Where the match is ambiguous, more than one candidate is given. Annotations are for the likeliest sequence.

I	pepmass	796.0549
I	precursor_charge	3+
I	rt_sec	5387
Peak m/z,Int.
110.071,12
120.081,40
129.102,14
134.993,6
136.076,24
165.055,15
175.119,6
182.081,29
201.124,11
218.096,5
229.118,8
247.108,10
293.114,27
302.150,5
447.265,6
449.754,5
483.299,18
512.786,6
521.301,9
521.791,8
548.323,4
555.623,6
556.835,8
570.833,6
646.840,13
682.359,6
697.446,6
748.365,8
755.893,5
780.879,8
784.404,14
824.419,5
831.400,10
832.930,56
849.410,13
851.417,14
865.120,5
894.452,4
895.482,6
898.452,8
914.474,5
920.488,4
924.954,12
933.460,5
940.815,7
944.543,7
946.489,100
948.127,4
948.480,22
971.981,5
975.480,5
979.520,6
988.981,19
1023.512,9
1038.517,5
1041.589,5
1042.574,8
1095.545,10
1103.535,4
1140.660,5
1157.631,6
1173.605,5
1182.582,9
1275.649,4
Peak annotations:
120.081,F immonium
182.081,y1
293.114,b2
136.076,Y immonium
948.480,b8
988.981,b17^2
851.417,b15^2
849.410,b7
110.071,H immonium
924.954,b16^2
1095.545,b9
831.400,b7-18
1182.582,b10
748.365,b6
1038.517,b18^2
920.488,a8
Likeliest peptide: [Acetyl]-SYDRAITVFSPDGHLFQVEY (0.90)
Precursor error: +6.3 ppm
Share of listed intensity explained: 35%
Bonds covered: 11 of 19
Taxon: Homo sapiens
Measured neutral mass: 2385.143 Da

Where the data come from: Species listed for the study: Escherichia coli and Homo sapiens. Experimental condition: strain: A549; material: cells. No protease digestion was performed before the peptides were measured. Run on Orbitrap Exploris 480, fragmented with HCD.